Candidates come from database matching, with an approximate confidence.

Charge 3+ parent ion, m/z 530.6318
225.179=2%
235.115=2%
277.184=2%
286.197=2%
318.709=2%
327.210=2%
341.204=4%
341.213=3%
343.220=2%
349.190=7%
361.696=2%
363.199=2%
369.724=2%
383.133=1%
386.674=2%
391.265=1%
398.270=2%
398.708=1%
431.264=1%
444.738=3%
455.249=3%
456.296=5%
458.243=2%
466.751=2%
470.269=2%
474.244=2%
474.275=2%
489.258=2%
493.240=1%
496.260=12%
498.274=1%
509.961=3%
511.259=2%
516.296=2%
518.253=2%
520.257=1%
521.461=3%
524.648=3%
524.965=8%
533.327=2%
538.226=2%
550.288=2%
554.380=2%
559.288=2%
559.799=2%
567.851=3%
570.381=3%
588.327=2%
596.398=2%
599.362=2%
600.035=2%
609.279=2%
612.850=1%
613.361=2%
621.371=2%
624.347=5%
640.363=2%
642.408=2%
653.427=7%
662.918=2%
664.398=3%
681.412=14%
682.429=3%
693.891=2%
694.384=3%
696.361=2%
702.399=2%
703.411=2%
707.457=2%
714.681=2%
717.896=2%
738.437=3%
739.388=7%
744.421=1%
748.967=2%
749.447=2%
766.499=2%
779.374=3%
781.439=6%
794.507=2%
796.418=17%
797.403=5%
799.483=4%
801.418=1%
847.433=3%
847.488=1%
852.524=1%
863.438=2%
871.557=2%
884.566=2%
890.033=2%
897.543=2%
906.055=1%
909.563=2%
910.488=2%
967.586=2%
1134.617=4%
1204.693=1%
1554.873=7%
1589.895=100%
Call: SVRIPQIGDKFSSR, 99%
PTMs: none; Chemical formula: C69H116N22O21; Precursor mass error: +3.2 ppm; Cleavages seen: 9 of 13; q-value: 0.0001; Residues whose order the peaks leave open: S1-V2, R3-I4, S12-R14
Annotated peaks:
p: 1589.895
y(7): 796.418
b(6): 681.412
y(4): 496.260
p-NH3 3+: 524.965
y(3): 349.190
y(6): 739.388
b(4): 456.296
y(5): 624.347
y(10): 1134.617
b(6) 2+: 341.204
y(8) 2+: 455.249
y(7)-NH3: 779.374
b(6)-NH3: 664.398
y(12)-NH3 2+: 693.891
b(11) 2+: 621.371
y(10)-NH3 2+: 559.288
b(7): 794.507
a(7): 766.499
b(5) 2+: 277.184
y(12) 2+: 702.399
b(11)-NH3 2+: 612.850
y(7) 2+: 398.708

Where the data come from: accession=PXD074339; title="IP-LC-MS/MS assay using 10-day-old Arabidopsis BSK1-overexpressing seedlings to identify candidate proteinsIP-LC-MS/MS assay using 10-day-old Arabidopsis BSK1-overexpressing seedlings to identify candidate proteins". organism=Arabidopsis thaliana. Proteolytic enzyme: trypsin. Mass spectrometer timsTOF Pro, fragmentation CID.